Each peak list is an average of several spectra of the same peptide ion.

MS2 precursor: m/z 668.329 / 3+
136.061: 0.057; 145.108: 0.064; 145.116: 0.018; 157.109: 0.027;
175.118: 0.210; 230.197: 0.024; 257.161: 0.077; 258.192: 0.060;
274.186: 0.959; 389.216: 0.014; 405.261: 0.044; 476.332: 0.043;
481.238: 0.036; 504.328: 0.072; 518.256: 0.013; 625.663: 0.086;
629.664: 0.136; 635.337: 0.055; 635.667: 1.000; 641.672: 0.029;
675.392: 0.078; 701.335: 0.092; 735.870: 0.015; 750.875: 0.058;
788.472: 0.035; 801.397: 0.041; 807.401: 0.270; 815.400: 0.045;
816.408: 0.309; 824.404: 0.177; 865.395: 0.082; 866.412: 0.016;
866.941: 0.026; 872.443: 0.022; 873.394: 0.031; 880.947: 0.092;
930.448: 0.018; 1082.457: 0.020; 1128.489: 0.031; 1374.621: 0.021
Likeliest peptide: [iTRAQ4plex]-IFVGNISS[Phospho]SAREEDVR
ID confidence: 55%
Alternatives: [iTRAQ4plex]-IFVGNIS[Phospho]SSAREEDVR (confidence 30%); [iTRAQ4plex]-IFVGNISSS[Phospho]AREEDVR (confidence 10%)
These differ only in where the modification sits.
Peak labels, assuming the first:
* 635.667 = precursor-H3PO4 3+
* 274.186 = y2
* 816.408 = b14-H3PO4 2+
* 175.118 = y1
* 824.404 = y15-H3PO4 2+
* 701.335 = y13-H3PO4 2+
* 865.395 = b14 2+
* 675.392 = b5
* 257.161 = y2-NH3
* 504.328 = b3
* 145.108 = cleaved tag
* 258.192 = b1
* 750.875 = y14-H3PO4 2+
* 405.261 = b2
* 476.332 = a3
* 481.238 = y8 2+
* 788.472 = b6
* 873.394 = y15 2+
* 157.109 = y1-H2O
* 230.197 = a1
* 389.216 = y3
* 518.256 = y4

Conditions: The sample was sourced from Plasmodium falciparum. MS/MS fragmentation: HCD.